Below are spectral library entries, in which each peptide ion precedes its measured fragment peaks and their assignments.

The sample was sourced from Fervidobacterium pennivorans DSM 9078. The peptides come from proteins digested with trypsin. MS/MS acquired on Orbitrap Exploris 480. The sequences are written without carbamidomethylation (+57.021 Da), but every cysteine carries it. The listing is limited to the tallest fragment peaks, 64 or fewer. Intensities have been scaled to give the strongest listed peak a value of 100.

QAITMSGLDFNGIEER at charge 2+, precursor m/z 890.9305
154.097 8
155.081 14
157.096 3
172.108 30 a2+
175.119 17 y1+
182.092 29 b2-H2O+
183.075 7 b2-NH3+
187.144 4 IT-CO internal
197.128 4 IT-H2O internal
200.103 63 b2+
205.100 6 TM-CO internal
215.104 5
215.139 8 IT internal
226.553 11
233.096 4 TM internal
268.165 9 AIT-H2O internal
272.171 3
285.191 4 a3+
286.176 3 AIT internal
295.177 12 b3-H2O+
296.159 14 b3-NH3+
304.161 17 y2+
313.186 45 b3+
314.168 9
320.126 3 TMS internal
351.202 3
378.213 9
379.197 28
396.224 12 b4-H2O+
397.208 31 b4-NH3+
414.168 4
414.239 6 b4+
432.189 5
433.203 14 y3+
434.234 4
510.238 8
527.265 4 b5-H2O+
528.255 4
603.309 13 y5+
614.294 3 b6-H2O+
615.284 3 b6-NH3+
671.312 4 b7-H2O+
696.403 6
700.326 4 y6-NH3+
717.349 14 y6+
864.419 49 y7+
873.422 5
881.925 22 p-H2O++
899.424 3 b9-H2O+
962.434 3
979.446 44 y8+
1092.530 17 y9+
1132.529 3 y10-NH3+
1149.551 61 y10+
1218.571 6 y11-H2O+
1219.561 7 y11-NH3+
1236.583 100 y11+
1350.611 3
1367.624 49 y12+
1424.664 3
1450.660 5 y13-H2O+
1451.654 6 y13-NH3+
1468.672 82 y13+
1581.755 22 y14+
Posterior probability: 99%

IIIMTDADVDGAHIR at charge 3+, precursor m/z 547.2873
120.081 52
129.066 6
129.102 13
130.086 6
136.075 100
147.076 12
147.113 10
169.133 18
175.071 5
175.119 19 y1+
185.165 4
187.107 6
199.180 49 a2+
205.100 5
217.082 8
217.137 23
226.553 12
227.175 23 b2+
233.096 4
233.128 9
245.132 9
249.159 93
267.117 8
277.154 12
288.120 4
289.158 27
310.176 9
317.192 17
333.192 19
356.156 5
374.166 8
403.144 6
435.233 4
459.256 7
480.256 25
487.251 11
490.251 17
504.248 67
553.320 17 y5+
563.784 12
577.308 44
577.782 49
585.282 4 y11++
586.326 4
620.327 11
634.324 27
661.363 8
668.346 21 y6+
669.844 25
670.328 10
688.344 4
714.383 6
732.408 6
767.417 13 y7+
819.434 87
870.430 28
882.440 13 y8+
932.516 8
953.480 12 y9+
1007.487 9
1068.505 11 y10+
1169.557 18 y11+
1170.544 8
1171.569 4
Posterior probability: 99%

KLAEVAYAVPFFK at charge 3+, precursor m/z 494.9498
120.081 28 Imm-F
129.102 29 y1-H2O+
130.086 6 y1-NH3+
136.075 100 Imm-Y
143.118 8 VA-CO internal
147.112 15 y1+
155.118 6
157.133 4 LA-CO internal
159.076 12
159.091 3
169.133 6 VP-CO internal
171.113 3 VA internal
173.128 4
175.119 8
183.149 5
185.129 3 LA internal
185.164 3
187.071 7
197.128 7 VP internal
201.087 3 AE internal
201.123 7
202.082 6
207.112 10 AY-CO internal
217.133 14 PF-CO internal
226.560 17
233.165 3
235.107 14 AY internal
242.185 3 b2+
245.128 25 PF internal
262.119 3
269.654 12 y4++
274.186 6
276.170 5 y2-H2O+
285.228 3 a3+
294.181 33 y2+
300.155 5 AEV internal
313.224 3 b3+
325.187 4
371.192 5 AEVA internal
392.196 10 PFF internal
441.247 11 y3+
442.263 12 b4+
474.267 9
501.230 8
513.334 5
523.321 2 b5-H2O+
534.261 4
538.302 72 y4+
541.333 16 b5+
545.303 16
584.375 5 a6+
594.355 3 b6-H2O+
612.372 28 b6+
637.371 10 y5+
658.386 11
708.407 16 y6+
747.423 3
769.419 4
775.433 15 b7+
786.446 7
818.468 4
846.478 14 b8+
871.472 7 y7+
982.562 6
Posterior probability: 99%

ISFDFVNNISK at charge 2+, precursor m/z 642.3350
120.081 100 Imm-F
129.102 100 y1-H2O+
130.066 6
130.086 10 y1-NH3+
136.075 23
143.118 13
147.113 15 y1+
148.060 6
157.133 6
159.092 9
169.133 11
171.112 11
173.128 28 a2+
175.119 16
181.097 6
183.113 5 b2-H2O+
183.149 6
185.165 7
186.122 5
187.144 15
197.129 7
199.108 6
199.180 10
201.123 29 b2+
207.112 17
215.139 8
226.119 14
226.543 15
227.176 7
228.134 5
229.115 5
234.144 8 y2+
235.108 13
242.186 7
244.128 10
245.074 6
263.103 10
278.153 6
350.133 11 SFD internal
358.161 8
360.723 5
393.179 5
404.774 16
461.320 6
471.243 6
575.316 19 y5+
587.355 7
674.384 13 y6+
703.332 5
715.407 5
738.373 8
750.334 6
786.447 8
821.449 22 y7+
862.995 6
863.436 7
914.021 7
936.477 26 y8+
976.497 8
1006.501 6
1083.546 17 y9+
1089.584 8
1095.526 6
1170.579 22 y10+
Posterior probability: 99%

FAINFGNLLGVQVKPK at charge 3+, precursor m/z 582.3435
120.081 100 Imm-F
129.102 48 y1-H2O+
130.086 10 y1-NH3+
136.076 50
147.113 22 y1+
157.133 10
175.119 7
183.112 8
191.118 34 a2+
199.180 68
201.123 11
207.113 6
216.134 6
217.080 13
219.113 28 b2+
226.535 11
226.564 25
227.175 13
228.135 16
229.117 15
234.147 19
235.145 26
244.165 23 y2+
245.077 33
262.119 6
263.138 7
285.157 21 GNL internal
305.182 8
316.113 19
319.141 7 NFG internal
358.160 7
372.263 8 y3+
384.225 10 GVQV internal
404.245 7
412.256 16
599.386 11 y5+
600.807 6
636.325 10
637.338 7
638.351 6
650.388 6 y12++
700.853 8
707.413 8 y13++
740.878 10
747.349 7 b7-NH3+
755.479 43 y7+
758.357 17
758.861 29
785.418 7
814.903 6
815.406 12
868.570 20 y8+
921.507 10
922.499 15
1008.500 6
1009.510 8
1036.532 9
1037.543 20
1112.476 8
1152.705 8 y11+
1200.605 15
1271.641 7
1282.577 6
1283.591 6
Posterior probability: 99%

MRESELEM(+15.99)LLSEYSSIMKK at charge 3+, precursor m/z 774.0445
120.081 78
129.102 56 y1-H2O+
130.086 14 y1-NH3+
136.076 55 Imm-Y
147.113 26 y1+
157.134 12
159.091 11
169.134 10
175.119 16
183.150 9
185.165 14
197.129 11
199.181 10
201.123 15 LS internal
213.087 13
213.160 13
215.140 10 EL-CO internal
226.553 65
228.135 8
233.166 8
243.135 10 EL internal
260.143 14 MK internal
263.104 9
275.208 12 y2+
277.086 19 EM(+15.99) internal
406.252 16 y3+
438.201 19 b7++
479.722 8
502.716 9 b8-H2O++
511.718 43 b8++
522.265 8
536.775 10 y9++
568.267 9 b9++
606.361 8 y5+
633.261 20 b5+
668.387 12
693.394 16 y6+
714.432 14
746.344 36 b6+
752.719 8
757.411 10
856.459 33 y7+
858.460 9
875.391 55 b7+
879.460 10
943.444 9
945.487 9
958.419 14
971.554 9
985.503 20 y8+
1004.541 9
1022.427 61 b8+
1024.420 13
1042.492 11
1054.546 10
1071.516 12 b9-CH4SO+
1072.533 100 y9+
1103.609 12
1107.520 15 a9+
1135.510 39 b9+
1185.614 38 y10+
1187.642 9
1248.612 10 b10+
1298.715 11 y11+
Posterior probability: 99%